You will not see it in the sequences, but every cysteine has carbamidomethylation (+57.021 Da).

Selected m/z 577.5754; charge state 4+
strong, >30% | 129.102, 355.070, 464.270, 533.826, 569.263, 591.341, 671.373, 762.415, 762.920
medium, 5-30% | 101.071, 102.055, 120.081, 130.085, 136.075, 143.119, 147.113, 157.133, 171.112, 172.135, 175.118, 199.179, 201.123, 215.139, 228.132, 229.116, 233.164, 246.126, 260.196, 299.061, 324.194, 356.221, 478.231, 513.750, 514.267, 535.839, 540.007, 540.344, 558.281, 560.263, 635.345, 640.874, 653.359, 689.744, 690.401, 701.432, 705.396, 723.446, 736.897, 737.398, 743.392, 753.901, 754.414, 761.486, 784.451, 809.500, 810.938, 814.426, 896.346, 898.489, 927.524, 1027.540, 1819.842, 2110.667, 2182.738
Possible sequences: {"KGEVGSILNEVDPVRINALQR": "90%"}
Molecular formula: C99H171N31O32
Theoretical neutral mass: 2306.2706 Da
Measured neutral mass: 2306.272 Da
Peak identities: 101.071 imm. Q, 102.055 imm. E, 175.118 y1+, 356.221 y9+++, 514.267 b10++, 533.826 y9++, 558.281 b6+, 591.341 y10++, 640.874 y11++, 653.359 b7-H2O+, 671.373 b7+, 705.396 y12++, 753.901 y13-NH3++, 762.415 y13++, 762.920 y13++ isotope, 784.451 b8+, 898.489 b9+, 1027.540 b10+

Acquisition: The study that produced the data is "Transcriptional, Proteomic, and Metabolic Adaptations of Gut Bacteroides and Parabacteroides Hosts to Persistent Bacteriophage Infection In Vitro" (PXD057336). The digestion used trypsin. Acquired on Orbitrap Exploris 480 with HCD.